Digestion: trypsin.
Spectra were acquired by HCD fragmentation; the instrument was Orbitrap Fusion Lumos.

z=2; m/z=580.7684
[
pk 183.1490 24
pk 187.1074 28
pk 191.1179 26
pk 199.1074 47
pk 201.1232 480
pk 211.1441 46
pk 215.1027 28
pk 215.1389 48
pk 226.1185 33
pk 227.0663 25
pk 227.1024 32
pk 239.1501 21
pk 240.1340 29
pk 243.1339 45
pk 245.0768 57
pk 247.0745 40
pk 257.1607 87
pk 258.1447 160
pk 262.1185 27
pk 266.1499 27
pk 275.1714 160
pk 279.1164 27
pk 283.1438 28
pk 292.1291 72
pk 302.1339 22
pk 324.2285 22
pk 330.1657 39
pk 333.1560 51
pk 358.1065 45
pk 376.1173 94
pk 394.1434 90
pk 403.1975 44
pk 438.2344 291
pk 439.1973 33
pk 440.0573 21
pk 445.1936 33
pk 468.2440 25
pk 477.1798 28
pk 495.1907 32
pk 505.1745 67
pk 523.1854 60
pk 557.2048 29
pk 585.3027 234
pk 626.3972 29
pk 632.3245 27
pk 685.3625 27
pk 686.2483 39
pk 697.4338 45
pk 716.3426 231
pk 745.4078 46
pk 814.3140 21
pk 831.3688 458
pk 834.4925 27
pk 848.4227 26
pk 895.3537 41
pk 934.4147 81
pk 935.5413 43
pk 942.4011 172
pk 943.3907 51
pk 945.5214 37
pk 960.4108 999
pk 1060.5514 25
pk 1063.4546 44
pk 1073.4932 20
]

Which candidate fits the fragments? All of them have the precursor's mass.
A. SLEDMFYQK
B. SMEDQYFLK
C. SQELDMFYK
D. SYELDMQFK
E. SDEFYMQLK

Answer A: SLEDMFYQK. b and y ions that find a matching peak: 10 for A, 1 for B, 1 for C, 1 for D and 1 for E.

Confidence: 0.99
What each peak is:
960.41,y7
201.12,b2
831.37,y6
438.23,y3
585.30,y4
716.34,y5
942.40,y7-H2O
275.17,y2
258.14,y2-NH3
376.12,internal-EDM
394.14,internal-DMF
257.16,y2-H2O
292.13,internal-YQ
523.19,internal-EDMF
245.08,internal-ED
943.39,y7-NH3
215.14,internal-LE-CO
243.13,internal-LE
358.11,internal-EDM-H2O
247.07,internal-DM
330.17,b3
445.19,b4
439.20,internal-FYQ
557.20,internal-DMFY
279.12,internal-MF
227.07,internal-ED-H2O
1073.49,y8